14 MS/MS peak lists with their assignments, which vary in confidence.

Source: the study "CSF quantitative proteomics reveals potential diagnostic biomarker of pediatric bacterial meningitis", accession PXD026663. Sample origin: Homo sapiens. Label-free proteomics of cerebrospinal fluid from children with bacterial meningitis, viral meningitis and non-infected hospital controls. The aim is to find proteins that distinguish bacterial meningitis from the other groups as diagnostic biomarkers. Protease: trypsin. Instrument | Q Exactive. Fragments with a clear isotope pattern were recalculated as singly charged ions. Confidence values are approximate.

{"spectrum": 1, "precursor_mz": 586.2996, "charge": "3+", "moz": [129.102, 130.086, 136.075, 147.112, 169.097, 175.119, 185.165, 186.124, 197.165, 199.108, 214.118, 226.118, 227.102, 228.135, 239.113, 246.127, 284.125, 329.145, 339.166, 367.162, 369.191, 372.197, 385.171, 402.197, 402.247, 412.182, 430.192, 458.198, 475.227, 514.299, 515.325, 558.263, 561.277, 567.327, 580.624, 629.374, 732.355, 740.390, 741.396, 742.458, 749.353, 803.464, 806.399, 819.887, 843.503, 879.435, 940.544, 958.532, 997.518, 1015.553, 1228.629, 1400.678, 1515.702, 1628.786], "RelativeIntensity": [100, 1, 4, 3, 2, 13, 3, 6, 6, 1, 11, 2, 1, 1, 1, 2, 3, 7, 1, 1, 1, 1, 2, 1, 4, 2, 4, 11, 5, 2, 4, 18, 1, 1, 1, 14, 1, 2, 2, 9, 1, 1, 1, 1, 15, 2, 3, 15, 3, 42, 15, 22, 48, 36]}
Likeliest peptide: unidentified
Measured neutral mass: 1755.877 Da

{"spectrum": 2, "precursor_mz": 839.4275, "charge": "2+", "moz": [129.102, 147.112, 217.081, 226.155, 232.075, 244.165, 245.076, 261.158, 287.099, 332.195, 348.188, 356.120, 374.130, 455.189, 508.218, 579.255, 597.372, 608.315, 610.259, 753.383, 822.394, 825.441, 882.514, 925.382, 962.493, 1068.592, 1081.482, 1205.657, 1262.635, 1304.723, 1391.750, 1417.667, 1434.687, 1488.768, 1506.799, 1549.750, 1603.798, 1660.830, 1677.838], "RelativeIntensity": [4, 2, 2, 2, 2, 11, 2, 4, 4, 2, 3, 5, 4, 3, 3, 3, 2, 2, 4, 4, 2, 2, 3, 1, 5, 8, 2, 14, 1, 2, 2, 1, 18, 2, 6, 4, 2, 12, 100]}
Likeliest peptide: (+57.02)-DNSVHWERPQKPK (confidence 65%) or D(+57.02)NSVHWERPQKPK (confidence 10%)
Measured neutral mass: 1676.840 Da
Identified fragments for the first candidate:
1677.838 → prec
1434.687 → b11
1205.657 → y9
244.165 → y2
1068.592 → y8
356.120 → b3-H2O
610.259 → b5
129.102 → y1-H2O
374.130 → b3
287.099 → b2
882.514 → y7
455.189 → b4-H2O
597.372 → y5
147.112 → y1
226.155 → y2-H2O
1304.723 → y10
1391.750 → y11
1081.482 → b8
1488.768 → y12-NH3
925.382 → b7
1417.667 → b11-NH3

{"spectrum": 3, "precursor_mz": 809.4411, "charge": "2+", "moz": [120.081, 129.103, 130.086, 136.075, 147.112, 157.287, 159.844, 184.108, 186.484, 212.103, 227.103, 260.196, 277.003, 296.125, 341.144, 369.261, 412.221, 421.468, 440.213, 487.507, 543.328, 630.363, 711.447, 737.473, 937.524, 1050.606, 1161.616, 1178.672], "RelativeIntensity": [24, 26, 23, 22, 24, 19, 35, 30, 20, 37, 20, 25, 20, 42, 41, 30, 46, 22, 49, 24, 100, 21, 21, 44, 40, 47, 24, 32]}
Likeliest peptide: (+57.02)-GPEVQLVAHSPWLK (confidence 65%)
Measured neutral mass: 1616.868 Da
Identified fragments:
543.328 → y4
440.213 → b4
1050.606 → y9
412.221 → a4
341.144 → b3
937.524 → y8
212.103 → b2
1178.672 → y10
184.108 → a2
129.103 → y1-H2O
260.196 → y2
147.112 → y1
130.086 → y1-NH3
630.363 → y5
227.103 → int PE

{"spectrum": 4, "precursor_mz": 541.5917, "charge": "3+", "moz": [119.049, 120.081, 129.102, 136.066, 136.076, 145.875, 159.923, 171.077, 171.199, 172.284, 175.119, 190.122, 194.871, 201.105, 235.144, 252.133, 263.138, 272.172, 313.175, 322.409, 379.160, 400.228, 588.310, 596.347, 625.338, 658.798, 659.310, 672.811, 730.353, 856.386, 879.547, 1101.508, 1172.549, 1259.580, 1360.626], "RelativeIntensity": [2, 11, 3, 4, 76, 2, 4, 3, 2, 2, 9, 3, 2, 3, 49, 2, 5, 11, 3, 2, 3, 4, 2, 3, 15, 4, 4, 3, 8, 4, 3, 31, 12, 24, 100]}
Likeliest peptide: YVTSAPMPEPQAPGR plus a sodium ion in place of a proton (+21.982 Da), site not determined (confidence 90%)
Measured neutral mass: 1621.753 Da
Identified fragments:
1360.626 → y13
136.076 → imm(Y)
235.144 → a2
1101.508 → y10
1259.580 → y12
625.338 → y6
1172.549 → y11
175.119 → y1
730.353 → y14^2
263.138 → b2
400.228 → y4
856.386 → y8-NH3
313.175 → y6^2

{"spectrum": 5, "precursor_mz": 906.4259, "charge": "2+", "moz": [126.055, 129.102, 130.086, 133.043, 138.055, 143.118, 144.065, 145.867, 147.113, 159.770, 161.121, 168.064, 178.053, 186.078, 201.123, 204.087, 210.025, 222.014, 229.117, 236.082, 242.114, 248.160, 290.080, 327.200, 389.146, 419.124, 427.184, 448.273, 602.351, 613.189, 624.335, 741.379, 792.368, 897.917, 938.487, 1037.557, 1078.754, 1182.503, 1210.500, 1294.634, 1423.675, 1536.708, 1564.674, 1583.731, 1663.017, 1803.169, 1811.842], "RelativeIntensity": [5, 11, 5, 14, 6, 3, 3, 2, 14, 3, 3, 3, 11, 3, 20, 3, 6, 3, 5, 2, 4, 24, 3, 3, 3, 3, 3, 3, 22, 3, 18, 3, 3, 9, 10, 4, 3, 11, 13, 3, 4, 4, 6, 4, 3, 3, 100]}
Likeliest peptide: unidentified
Measured neutral mass: 1810.837 Da

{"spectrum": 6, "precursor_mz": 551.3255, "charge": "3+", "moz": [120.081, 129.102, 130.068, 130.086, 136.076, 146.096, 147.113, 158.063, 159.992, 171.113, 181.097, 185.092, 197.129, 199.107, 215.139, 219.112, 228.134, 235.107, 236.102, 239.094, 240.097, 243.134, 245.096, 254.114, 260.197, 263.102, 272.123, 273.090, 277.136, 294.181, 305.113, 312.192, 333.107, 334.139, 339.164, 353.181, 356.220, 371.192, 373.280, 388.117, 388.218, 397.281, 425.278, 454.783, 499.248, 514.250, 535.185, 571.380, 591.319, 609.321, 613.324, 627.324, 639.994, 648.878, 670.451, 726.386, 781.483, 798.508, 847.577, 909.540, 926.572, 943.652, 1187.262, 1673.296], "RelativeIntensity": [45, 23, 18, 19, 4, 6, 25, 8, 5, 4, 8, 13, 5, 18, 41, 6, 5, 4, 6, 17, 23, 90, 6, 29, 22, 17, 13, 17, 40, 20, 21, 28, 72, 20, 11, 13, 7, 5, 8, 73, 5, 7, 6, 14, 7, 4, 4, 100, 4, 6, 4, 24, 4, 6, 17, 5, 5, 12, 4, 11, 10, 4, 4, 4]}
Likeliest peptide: IEIPSSVQQVPTIIK (confidence 99%)
Cleavages seen: 9 of 14
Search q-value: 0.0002
Measured neutral mass: 1650.955 Da
Identified fragments:
571.380 → y5
243.134 → b2
215.139 → a2
254.114 → int PSS-H2O
312.192 → int PTI
147.113 → y1
129.102 → y1-H2O
260.197 → y2
294.181 → int PTI-H2O
130.086 → y1-NH3
670.451 → y6
454.783 → y8-H2O^2
272.123 → int PSS
798.508 → y7
909.540 → y8-NH3
926.572 → y8
373.280 → y3
356.220 → b3
499.248 → int PSSVQ
425.278 → int PTII
609.321 → b6-H2O
648.878 → y12^2
371.192 → int PSSV
781.483 → y7-NH3

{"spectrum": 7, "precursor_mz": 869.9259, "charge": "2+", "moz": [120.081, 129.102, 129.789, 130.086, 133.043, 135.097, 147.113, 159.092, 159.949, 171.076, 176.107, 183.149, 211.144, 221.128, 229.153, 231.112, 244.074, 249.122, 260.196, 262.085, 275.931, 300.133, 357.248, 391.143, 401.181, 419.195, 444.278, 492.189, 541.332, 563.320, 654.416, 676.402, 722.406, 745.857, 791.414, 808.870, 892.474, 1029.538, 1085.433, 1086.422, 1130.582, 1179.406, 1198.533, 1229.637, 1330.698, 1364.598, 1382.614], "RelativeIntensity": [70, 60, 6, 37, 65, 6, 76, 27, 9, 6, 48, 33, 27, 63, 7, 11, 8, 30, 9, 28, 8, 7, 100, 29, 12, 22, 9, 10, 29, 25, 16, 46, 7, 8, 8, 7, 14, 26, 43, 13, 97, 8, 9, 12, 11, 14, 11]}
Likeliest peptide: FTC(+57.02)TVTHTDLPSPLK + a sodium ion in place of a proton (+21.982 Da) (site open) (confidence 90%)
Measured neutral mass: 1737.837 Da
Identified fragments:
357.248 → y3
1130.582 → y10
147.113 → y1
120.081 → imm(F)
133.043 → imm(C(cam))
221.128 → a2
129.102 → y1-H2O
1085.433 → b9
130.086 → y1-NH3
183.149 → int LP-CO
249.122 → b2
541.332 → y5
391.143 → b3-H2O
262.085 → int TC(+57.02)
211.144 → int LP
1029.538 → y9
654.416 → y6
892.474 → y8
1364.598 → b12-H2O
1229.637 → y11
1330.698 → y12
231.112 → b2-H2O
1382.614 → b12
492.189 → b4-H2O
444.278 → y4
260.196 → y2
745.857 → y13^2
244.074 → int TC(+57.02)-H2O

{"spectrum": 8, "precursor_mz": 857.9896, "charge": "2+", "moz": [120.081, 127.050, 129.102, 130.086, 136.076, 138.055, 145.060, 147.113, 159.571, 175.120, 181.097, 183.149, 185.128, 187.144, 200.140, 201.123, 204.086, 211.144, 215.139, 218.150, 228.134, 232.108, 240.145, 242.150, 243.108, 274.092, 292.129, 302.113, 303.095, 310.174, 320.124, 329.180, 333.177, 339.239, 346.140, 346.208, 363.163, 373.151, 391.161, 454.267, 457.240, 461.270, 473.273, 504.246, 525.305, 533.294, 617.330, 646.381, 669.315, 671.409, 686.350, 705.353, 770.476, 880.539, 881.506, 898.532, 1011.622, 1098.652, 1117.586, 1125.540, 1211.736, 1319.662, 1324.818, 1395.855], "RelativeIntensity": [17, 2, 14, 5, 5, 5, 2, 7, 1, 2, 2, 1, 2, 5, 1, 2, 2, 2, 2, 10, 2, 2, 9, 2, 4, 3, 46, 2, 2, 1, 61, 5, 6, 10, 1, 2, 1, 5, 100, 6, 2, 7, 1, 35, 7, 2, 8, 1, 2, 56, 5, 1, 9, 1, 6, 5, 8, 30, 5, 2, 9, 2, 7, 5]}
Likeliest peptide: (+57.02)-DFALLSLQVPLKDAK (confidence 60%) or D(+57.02)FALLSLQVPLKDAK (confidence 10%)
Measured neutral mass: 1713.965 Da
Identified fragments for the first candidate:
391.161 → b3
320.124 → b2
671.409 → y6
292.129 → a2
504.246 → b4
1098.652 → y10
120.081 → imm(F)
129.102 → y1-H2O
218.150 → y2
339.239 → int PLK
1211.736 → y11
770.476 → y7
1011.622 → y9
617.330 → b5
147.113 → y1
461.270 → y4
525.305 → int PLKDA
1324.818 → y12
454.267 → int PLKD
333.177 → y3
881.506 → y8-NH3
329.180 → int SLQ
686.350 → b6-H2O
373.151 → b3-H2O
1395.855 → y13
898.532 → y8
130.086 → y1-NH3
201.123 → y2-NH3
145.060 → a1
185.128 → int AL
211.144 → int PL
228.134 → int QV
302.113 → b2-H2O
242.150 → int LQ
363.163 → a3
183.149 → int PL-CO
200.140 → y2-H2O

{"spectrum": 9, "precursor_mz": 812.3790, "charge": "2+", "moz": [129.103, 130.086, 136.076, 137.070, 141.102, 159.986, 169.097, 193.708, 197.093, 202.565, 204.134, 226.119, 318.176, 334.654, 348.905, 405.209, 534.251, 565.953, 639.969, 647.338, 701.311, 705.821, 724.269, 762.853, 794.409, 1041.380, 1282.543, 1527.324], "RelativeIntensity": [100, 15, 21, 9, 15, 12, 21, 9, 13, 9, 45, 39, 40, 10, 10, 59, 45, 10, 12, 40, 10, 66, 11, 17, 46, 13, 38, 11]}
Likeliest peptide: unidentified
Measured neutral mass: 1622.743 Da

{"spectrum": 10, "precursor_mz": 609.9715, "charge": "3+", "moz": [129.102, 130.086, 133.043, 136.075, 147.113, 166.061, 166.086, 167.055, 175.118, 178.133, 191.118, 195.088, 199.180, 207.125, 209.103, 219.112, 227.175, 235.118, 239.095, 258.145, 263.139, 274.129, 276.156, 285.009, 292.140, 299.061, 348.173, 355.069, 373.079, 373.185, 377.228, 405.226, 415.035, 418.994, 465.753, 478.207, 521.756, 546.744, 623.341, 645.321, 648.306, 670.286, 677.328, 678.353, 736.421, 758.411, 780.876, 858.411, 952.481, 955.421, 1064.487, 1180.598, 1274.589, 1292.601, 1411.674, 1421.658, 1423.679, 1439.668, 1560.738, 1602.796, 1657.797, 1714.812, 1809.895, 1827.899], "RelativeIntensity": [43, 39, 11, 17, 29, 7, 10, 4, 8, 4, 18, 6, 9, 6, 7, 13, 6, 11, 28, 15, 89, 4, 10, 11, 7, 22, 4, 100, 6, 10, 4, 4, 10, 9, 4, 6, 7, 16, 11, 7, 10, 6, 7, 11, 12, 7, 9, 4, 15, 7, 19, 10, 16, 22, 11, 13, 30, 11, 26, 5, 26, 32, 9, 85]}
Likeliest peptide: LGPHAGDVEGHLSFLEK and a sodium ion in place of a proton (+21.982 Da), position not fixed by the fragments (confidence 90%)
Measured neutral mass: 1826.893 Da
Identified fragments:
1827.899 → prec
129.102 → y1-H2O
130.086 → y1-NH3
1714.812 → y16
1423.679 → y13
147.113 → y1
1560.738 → y14
1657.797 → y15
1292.601 → b13
1064.487 → y9-NH3
1274.589 → b13-H2O
546.744 → b11^2
258.145 → y2-H2O
1421.658 → b14-H2O
736.421 → y6
623.341 → y5
1411.674 → a14
1439.668 → b14
276.156 → y2
648.306 → b7
1180.598 → y10
780.876 → y14^2
955.421 → b10
292.140 → int GPH
478.207 → b10^2
405.226 → b4
377.228 → a4
465.753 → y8^2

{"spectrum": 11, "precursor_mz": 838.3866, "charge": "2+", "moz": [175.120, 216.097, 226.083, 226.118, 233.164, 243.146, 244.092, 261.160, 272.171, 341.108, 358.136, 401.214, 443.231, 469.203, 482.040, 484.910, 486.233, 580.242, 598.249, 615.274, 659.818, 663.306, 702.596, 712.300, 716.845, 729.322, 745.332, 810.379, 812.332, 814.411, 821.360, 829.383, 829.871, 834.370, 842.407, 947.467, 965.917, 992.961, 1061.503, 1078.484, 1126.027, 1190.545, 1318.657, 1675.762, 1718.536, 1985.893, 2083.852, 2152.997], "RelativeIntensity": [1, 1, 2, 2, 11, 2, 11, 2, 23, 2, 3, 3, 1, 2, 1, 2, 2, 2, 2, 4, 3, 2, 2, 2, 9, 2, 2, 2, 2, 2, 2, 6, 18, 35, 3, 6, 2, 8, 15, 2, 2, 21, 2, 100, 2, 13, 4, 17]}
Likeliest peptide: NENKENINGN(+0.98)FEPR (confidence 70%) or NENKENIN(+0.98)GNFEPR (confidence 25%)
Measured neutral mass: 1674.759 Da
Identified fragments for the first candidate:
1675.762 → prec
834.370 → y7
272.171 → y2
1190.545 → y10
829.871 → prec-NH3^2
1061.503 → y9
244.092 → b2
716.845 → y12^2
947.467 → y8
829.383 → prec-H2O^2
615.274 → b5
659.818 → y11^2
401.214 → y3
842.407 → b7
358.136 → b3
814.411 → a7
486.233 → b4
598.249 → b5-NH3
243.146 → int NK
663.306 → y5
1318.657 → y11
729.322 → b6
469.203 → b4-NH3
226.083 → b2-H2O
712.300 → b6-NH3
341.108 → b3-NH3
216.097 → a2
175.120 → y1

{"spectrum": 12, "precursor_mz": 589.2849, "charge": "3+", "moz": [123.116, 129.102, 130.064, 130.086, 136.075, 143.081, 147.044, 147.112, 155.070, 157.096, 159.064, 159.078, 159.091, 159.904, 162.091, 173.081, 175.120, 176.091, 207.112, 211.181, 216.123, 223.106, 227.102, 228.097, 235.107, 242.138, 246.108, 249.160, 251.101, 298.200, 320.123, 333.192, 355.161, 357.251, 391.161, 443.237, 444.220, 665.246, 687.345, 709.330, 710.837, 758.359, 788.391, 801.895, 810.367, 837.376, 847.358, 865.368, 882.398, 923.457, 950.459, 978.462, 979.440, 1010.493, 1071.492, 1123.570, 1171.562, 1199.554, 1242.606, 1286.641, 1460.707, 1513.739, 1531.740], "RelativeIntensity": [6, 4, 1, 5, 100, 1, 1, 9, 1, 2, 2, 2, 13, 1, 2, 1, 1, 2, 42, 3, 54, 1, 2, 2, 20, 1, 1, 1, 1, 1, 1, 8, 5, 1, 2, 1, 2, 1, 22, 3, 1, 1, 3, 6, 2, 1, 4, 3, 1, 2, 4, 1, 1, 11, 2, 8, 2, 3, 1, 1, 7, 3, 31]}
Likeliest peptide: YAASSYLSLTPEQWK + a sodium ion in place of a proton (+21.982 Da) (site open) (confidence 90%)
Measured neutral mass: 1764.833 Da
Identified fragments:
136.075 → imm(Y)
207.112 → a2
1531.740 → y13
687.345 → y11^2
235.107 → b2
159.091 → imm(W)
1010.493 → y8
147.112 → y1
333.192 → y2
1123.570 → y9
1460.707 → y12
801.895 → y14^2
130.086 → y1-NH3
355.161 → y5^2
129.102 → y1-H2O
709.330 → y5
1513.739 → y13-H2O
444.220 → y3-NH3
923.457 → y7
159.078 → int AS
228.097 → int ASS-H2O
810.367 → y6
223.106 → int SY-CO
1286.641 → y10
443.237 → y3-H2O
246.108 → int ASS
251.101 → int SY
143.081 → int AA

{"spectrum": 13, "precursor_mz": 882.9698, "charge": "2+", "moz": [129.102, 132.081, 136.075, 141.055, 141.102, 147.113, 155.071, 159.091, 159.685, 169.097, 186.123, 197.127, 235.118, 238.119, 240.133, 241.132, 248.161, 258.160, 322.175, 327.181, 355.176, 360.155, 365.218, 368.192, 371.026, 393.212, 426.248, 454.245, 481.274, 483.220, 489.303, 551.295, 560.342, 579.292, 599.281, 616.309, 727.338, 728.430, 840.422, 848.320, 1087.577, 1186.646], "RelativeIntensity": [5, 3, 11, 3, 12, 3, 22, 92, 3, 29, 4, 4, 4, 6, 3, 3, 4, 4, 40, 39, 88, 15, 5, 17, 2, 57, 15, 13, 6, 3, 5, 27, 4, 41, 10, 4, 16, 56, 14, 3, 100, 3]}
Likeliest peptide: (-18.01)-EIPAWVPFDPAAQITK (confidence 75%)
Measured neutral mass: 1763.925 Da
Identified fragments:
1087.577 → y10
159.091 → imm(W)
355.176 → int PAW
393.212 → b4
728.430 → y7
579.292 → b5
322.175 → b3
169.097 → int PA
551.295 → a5
368.192 → int PAAQ
360.155 → int PFD
454.245 → int PAWV
141.102 → int PA-CO
599.281 → int PFDPAA
481.274 → int PAAQI
489.303 → y4
365.218 → a4
129.102 → y1-H2O
560.342 → y5
248.161 → y2
197.127 → a2
240.133 → int PAA
1186.646 → y11
147.113 → y1

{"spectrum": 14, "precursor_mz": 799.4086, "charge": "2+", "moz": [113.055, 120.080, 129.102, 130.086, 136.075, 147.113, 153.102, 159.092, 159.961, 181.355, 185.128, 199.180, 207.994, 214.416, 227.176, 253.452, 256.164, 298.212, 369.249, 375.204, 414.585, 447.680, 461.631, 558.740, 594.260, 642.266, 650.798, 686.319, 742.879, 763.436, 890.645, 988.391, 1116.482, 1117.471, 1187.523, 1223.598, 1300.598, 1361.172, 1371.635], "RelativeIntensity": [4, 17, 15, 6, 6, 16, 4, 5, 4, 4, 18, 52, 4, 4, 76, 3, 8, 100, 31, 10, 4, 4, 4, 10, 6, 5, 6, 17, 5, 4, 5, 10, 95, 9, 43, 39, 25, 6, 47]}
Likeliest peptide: ILALAPTFEMNPMK and a sodium ion in place of a proton (+21.982 Da), position not fixed by the fragments (confidence 90%)
Measured neutral mass: 1596.803 Da
Identified fragments:
298.212 → b3
1116.482 → y9
227.176 → b2
199.180 → a2
1371.635 → y12
1187.523 → y10
1223.598 → b11
369.249 → int LALA
1300.598 → y11
185.128 → int LA
686.319 → y12^2
120.080 → imm(F)
147.113 → y1
129.102 → y1-H2O
558.740 → y9^2
375.204 → y3
256.164 → int ALA
650.798 → y11^2
130.086 → y1-NH3
594.260 → y10^2
742.879 → y13^2